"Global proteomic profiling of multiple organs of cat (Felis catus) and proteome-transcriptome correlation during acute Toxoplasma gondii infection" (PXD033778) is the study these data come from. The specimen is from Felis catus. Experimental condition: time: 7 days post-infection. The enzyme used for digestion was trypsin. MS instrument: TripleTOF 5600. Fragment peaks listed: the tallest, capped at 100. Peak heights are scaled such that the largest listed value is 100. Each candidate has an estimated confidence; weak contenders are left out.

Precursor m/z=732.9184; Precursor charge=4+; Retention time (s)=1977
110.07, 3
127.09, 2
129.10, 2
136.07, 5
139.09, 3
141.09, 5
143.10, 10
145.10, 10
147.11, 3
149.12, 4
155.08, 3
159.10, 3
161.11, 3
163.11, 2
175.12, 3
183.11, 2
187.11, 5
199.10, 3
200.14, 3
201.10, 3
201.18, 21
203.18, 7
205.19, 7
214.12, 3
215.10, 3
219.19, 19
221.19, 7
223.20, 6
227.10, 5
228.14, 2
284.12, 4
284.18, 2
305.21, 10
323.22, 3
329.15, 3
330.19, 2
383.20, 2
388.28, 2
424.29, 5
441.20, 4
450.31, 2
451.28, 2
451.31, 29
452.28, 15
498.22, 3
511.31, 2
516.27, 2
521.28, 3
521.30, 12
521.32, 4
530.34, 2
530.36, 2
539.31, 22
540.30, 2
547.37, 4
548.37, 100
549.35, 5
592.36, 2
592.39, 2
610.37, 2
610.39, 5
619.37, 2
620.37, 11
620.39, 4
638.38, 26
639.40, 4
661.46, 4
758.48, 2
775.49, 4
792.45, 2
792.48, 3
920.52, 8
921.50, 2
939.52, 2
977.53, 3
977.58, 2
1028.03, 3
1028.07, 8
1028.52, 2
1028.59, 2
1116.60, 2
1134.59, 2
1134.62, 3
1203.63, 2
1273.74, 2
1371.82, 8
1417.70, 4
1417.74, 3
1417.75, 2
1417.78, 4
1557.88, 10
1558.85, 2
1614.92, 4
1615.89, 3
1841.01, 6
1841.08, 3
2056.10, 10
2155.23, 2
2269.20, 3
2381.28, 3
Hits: {"[+304.2054]-FSVPGFK[+304.2054]GEGPEVDVNLPK[+304.2054]": 0.99}
Mods: an iTRAQ 8-plex tag on the N-terminus, an iTRAQ 8-plex tag on K7 and an iTRAQ 8-plex tag on K19 | Elemental formula: C114[13C]21H214N31[15N]3O37 | Error: -2.7 ppm | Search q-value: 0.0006
Labelled peaks: 451.31 (y1 +K[+304.2054]) | 548.37 (y2 +P) | 661.46 (y3 +L) | 775.49 (y4 +N) | 452.28 (b1 +[+304.2054]-F) | 539.31 (b2 +S) | 638.38 (b3 +V) | 792.45 (b5 +PG) | 939.52 (b6 +F) | 1371.82 (b7 +K[+304.2054]) | 1557.88 (b9 +GE) | 1614.92 (b10 +G) | 1841.01 (b12 +PE) | 1028.07 (b14++ +VD) | 1134.62 (b16++ +VN) | 2381.28 (b17 +L) | 758.48 (y4-NH3) | 521.30 (b2-H2O) | 620.37 (b3-H2O) | 921.50 (b6-H2O) | 424.29 (a1) | 511.31 (a2) | 610.39 (a3) | 127.09 (internal-PG-CO) | 155.08 (internal-PG) | 187.11 (internal-SV) | 200.14 (internal-NL-CO) | 214.12 (internal-VN) | 215.10 (internal-VD) | 228.14 (internal-NL) | 284.12 (internal-EGP) | 619.37 (internal-K[+304.2054]GE) | 305.21 (tag ion)